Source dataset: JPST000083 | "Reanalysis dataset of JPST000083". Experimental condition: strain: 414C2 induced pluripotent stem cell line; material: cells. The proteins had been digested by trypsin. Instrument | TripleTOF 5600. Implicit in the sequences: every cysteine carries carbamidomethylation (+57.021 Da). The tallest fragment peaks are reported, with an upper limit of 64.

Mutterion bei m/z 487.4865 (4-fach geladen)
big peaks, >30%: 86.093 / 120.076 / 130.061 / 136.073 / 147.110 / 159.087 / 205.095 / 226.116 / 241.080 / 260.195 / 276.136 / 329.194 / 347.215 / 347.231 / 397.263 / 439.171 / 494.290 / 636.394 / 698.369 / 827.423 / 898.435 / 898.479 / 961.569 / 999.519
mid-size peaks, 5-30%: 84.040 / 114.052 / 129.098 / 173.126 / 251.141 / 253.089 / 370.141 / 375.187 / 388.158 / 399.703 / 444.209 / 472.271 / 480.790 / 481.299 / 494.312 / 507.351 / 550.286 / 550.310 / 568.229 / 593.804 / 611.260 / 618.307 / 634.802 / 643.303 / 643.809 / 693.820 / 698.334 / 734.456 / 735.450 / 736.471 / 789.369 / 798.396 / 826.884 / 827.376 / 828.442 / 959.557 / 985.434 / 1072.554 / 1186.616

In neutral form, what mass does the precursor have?
First m/z − 1.00728, then × 4: 1945.917 Da.

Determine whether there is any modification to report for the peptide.
No, there is none to report.

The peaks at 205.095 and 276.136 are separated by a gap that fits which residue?
Gap 71.041: alanine (A), residue mass 71.037.

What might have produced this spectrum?
FGAVWTGDNTAEWDHLK - 0.99

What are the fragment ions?
86.093 -> imm. L/I | 147.110 -> y1 | 205.095 -> b2 | 260.195 -> y2 | 276.136 -> b3 | 397.263 -> y3 | 439.171 -> int. WDH | 643.303 -> y11(2+) | 643.809 -> y11(2+)+i | 693.820 -> y12(2+) | 698.369 -> y5 | 827.376 -> y14-H2O(2+) | 898.435 -> y7